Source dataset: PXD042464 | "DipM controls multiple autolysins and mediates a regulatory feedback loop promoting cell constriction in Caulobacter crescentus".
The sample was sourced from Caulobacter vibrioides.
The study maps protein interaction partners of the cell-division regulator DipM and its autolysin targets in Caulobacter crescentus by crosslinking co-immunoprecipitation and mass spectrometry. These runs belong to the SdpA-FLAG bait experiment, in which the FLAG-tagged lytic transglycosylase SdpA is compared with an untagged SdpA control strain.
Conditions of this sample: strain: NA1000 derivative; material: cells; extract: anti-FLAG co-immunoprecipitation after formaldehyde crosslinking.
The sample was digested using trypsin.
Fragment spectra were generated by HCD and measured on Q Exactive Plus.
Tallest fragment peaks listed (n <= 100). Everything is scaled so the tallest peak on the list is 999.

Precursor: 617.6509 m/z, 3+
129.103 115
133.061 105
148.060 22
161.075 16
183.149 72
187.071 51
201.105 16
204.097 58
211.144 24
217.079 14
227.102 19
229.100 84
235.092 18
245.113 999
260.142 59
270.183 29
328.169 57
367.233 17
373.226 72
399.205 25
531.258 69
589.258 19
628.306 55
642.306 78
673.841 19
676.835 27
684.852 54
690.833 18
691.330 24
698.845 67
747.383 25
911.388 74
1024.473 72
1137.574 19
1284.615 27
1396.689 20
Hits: {"MKLPDLDHGEFIPLPE": 0.99}
Mods: none
Chemical formula: C85H131N19O25S
Theoretical neutral mass: 1849.9284 Da
Mass error: +1.3 ppm
Intensity explained: 60%
Bonds covered: 8 of 15
Precursor neutral mass: 1849.931 Da
Residues the ladder does not order: M1-K2, D5-F11
Assigned peaks: 148.060: y1 | 183.149: int LP-CO | 187.071: int GE | 211.144: int LP | 227.102: y2-H2O | 245.113: y2 | 260.142: b2 | 373.226: b3 | 642.306: b11^2 | 691.330: y12^2 | 698.845: b12^2 | 747.383: b13^2 | 1396.689: b12